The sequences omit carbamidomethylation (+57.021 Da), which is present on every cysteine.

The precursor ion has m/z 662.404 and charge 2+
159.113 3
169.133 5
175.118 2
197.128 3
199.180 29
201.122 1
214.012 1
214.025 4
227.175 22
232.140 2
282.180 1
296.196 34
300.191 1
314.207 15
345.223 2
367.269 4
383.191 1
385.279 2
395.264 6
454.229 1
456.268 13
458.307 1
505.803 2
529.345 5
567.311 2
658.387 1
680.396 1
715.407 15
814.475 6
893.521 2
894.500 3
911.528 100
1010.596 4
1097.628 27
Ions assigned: {"169.133": "internal VP-CO", "175.118": "y1", "197.128": "internal VP", "199.180": "a2", "201.122": "internal IS", "227.175": "b2", "232.140": "y2", "282.180": "internal ISV-H2O", "296.196": "b3-H2O", "300.191": "internal ISV", "314.207": "b3", "345.223": "y3", "383.191": "internal PVGE", "395.264": "b4-H2O", "454.229": "internal PVGEA", "456.268": "y9++", "458.307": "y4", "505.803": "y10++", "529.345": "y5", "567.311": "internal PVGEAL", "658.387": "y6", "715.407": "y7", "814.475": "y8", "893.521": "y9-H2O", "894.500": "y9-NH3", "911.528": "y9", "1010.596": "y10", "1097.628": "y11"}
Candidate: LISVPVGEALIGR
Certainty: 99%
Calculated monoisotopic mass: 1322.7922 Da | Intensity explained: 95% | Measured neutral mass: 1322.793 Da | Order taken from the database: none

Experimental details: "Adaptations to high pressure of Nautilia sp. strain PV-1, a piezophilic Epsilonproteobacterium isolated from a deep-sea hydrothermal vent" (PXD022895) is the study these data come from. The sample was prepared from Nautilia sp. PV-1. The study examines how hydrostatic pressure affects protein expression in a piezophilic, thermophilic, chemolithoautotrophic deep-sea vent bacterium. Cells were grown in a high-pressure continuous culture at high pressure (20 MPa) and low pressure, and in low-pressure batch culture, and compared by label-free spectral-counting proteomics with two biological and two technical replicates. Sample details: strain: PV-1; material: cells; genome: NZ_CP026530. Digested with trypsin. Instrument of acquisition: Q Exactive HF.